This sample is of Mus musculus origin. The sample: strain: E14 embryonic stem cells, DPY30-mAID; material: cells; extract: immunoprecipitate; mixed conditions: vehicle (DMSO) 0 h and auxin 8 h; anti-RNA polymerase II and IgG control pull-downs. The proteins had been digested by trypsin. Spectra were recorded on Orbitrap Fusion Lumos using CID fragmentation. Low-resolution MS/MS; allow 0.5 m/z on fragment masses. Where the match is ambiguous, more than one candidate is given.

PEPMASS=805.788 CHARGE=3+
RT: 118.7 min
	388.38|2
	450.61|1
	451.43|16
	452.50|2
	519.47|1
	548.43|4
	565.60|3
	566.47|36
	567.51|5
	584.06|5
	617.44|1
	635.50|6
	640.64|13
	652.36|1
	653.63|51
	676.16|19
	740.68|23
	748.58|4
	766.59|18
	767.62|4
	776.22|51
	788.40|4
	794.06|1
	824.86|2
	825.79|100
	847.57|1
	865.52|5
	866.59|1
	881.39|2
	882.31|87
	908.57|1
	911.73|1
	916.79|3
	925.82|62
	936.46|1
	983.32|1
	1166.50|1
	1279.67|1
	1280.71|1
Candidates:
- (tmtpro)-YLVEVEELAEAVLSDK(tmtpro), 99%
Elemental formula: C97[13C]14H181N19[15N]4O35
Calculated monoisotopic mass: 2414.3442 Da
Share of listed intensity explained: 95%
Bond coverage: 9 of 15
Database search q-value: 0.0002
From protein: p53 and DNA damage-regulated protein 1 (Pdrg1, P59048)
Location: 12-27
Order not shown by the fragments: Y1-E7
Matched peaks:
451.43,y1
566.47,y2
653.63,y3
766.59,y4
865.52,y5
584.06,b7++
640.64,b8++
676.16,b9++
740.68,b10++
776.22,b11++
825.79,b12++
882.31,b13++
925.82,b14++
548.43,y2-H2O
635.50,y3-H2O
748.58,y4-H2O
916.79,b14-H2O++
452.50,y1 M+1
567.51,y2 M+1
767.62,y4 M+1
866.59,y5 M+1